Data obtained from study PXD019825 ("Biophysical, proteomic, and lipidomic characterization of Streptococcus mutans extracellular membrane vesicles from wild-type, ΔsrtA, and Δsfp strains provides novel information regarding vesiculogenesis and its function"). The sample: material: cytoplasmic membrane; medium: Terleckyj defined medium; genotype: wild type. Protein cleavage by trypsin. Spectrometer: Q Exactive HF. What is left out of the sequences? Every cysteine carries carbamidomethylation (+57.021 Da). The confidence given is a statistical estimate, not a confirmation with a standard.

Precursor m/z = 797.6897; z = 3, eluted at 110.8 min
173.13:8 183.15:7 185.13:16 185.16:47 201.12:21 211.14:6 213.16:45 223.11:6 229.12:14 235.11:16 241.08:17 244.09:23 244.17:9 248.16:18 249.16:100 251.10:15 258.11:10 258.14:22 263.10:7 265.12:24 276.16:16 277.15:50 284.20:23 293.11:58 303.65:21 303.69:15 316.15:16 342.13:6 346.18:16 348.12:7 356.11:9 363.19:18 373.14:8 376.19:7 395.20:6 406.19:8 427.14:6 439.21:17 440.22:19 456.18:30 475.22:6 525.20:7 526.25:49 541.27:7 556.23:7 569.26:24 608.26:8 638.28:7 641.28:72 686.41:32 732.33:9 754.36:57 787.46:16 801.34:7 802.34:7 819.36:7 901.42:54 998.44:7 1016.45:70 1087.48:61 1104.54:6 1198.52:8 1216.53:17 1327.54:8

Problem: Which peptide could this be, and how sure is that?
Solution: YIYEYSLDQEADFLDSYEK - 99%

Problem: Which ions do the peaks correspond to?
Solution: 249.16 a2, 641.28 y5, 1016.45 y8, 1087.48 y9, 293.11 internal YE, 754.36 y6, 901.42 y7, 277.15 b2, 526.25 y4, 456.18 internal YEY, 265.12 internal YE-CO, 569.26 b4, 244.09 internal DQ, 258.14 y2-H2O, 201.12 internal SL, 440.22 b3, 439.21 y3, 1216.53 y10, 316.15 internal SLD, 276.16 y2, 235.11 internal DF-CO, 251.10 internal YS, 229.12 internal LD, 732.33 b5, 173.13 internal SL-CO, 406.19 internal IYE, 373.14 internal DQE, 1198.52 y10-H2O, 998.44 y8-H2O, 376.19 internal DFL, 802.34 b6-H2O isotope, 819.36 b6, 801.34 b6-H2O, 263.10 internal DF, 223.11 internal YS-CO

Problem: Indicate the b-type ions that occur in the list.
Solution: b2, b3, b4, b5 and b6.

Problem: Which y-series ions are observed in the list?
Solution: y2, y3, y4, y5, y6, y7, y8, y9 and y10.